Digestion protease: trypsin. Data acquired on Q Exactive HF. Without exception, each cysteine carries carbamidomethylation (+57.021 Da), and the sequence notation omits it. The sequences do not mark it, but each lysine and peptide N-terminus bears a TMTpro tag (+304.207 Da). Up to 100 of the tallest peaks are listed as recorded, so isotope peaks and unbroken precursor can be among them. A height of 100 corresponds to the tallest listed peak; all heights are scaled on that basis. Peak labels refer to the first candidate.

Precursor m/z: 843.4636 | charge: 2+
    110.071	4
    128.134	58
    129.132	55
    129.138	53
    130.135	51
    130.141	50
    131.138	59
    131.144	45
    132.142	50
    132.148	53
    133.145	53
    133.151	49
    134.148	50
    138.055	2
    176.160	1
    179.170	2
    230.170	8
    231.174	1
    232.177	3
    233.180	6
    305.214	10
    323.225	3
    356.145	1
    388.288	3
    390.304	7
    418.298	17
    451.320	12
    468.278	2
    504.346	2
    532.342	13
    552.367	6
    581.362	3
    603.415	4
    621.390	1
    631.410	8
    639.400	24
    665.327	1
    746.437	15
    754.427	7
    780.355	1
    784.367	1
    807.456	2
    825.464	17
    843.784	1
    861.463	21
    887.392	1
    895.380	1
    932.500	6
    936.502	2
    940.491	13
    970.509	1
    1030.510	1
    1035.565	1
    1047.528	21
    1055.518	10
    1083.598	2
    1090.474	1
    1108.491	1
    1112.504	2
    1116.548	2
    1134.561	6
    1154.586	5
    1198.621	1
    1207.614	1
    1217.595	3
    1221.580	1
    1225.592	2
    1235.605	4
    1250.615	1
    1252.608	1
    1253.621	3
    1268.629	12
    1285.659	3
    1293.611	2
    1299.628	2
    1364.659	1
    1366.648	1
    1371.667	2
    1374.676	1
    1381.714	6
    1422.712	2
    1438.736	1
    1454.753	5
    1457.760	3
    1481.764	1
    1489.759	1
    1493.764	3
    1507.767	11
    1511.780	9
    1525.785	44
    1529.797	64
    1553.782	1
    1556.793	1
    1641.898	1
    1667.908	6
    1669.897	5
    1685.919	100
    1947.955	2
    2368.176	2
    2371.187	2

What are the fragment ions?
451.320 -> y1 +K | 552.367 -> y2 +T | 639.400 -> y3 +S | 754.427 -> y4 +D | 825.464 -> y5 +A | 940.491 -> y6 +D | 1055.518 -> y7 +D | 1154.586 -> y8 +V | 1268.629 -> y9 +N | 418.298 -> b1 +L | 532.342 -> b2 +N | 631.410 -> b3 +V | 746.437 -> b4 +D | 861.463 -> b5 +D | 932.500 -> b6 +A | 1047.528 -> b7 +D | 1134.561 -> b8 +S | 1235.605 -> b9 +T | 621.390 -> y3-H2O | 807.456 -> y5-H2O | 1250.615 -> y9-H2O | 1030.510 -> b7-NH3 | 1116.548 -> b8-H2O | 1217.595 -> b9-H2O | 390.304 -> a1 | 504.346 -> a2 | 603.415 -> a3 | 1207.614 -> a9 | 1685.919 -> precursor | 305.214 -> cleaved tag | 128.134 -> reporter ion | 129.132 -> reporter ion | 129.138 -> reporter ion | 130.135 -> reporter ion | 130.141 -> reporter ion | 131.138 -> reporter ion | 131.144 -> reporter ion | 132.142 -> reporter ion | 132.148 -> reporter ion | 133.145 -> reporter ion | 133.151 -> reporter ion | 134.148 -> reporter ion

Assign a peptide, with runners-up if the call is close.
1. LNVDDADSTK	near certain

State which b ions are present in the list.
b1, b2, b3, b4, b5, b6, b7, b8 and b9.

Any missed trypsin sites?
Zero missed sites.

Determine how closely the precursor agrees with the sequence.
Compared with the calculated m/z (843.4637), the error amounts to -0.1 ppm.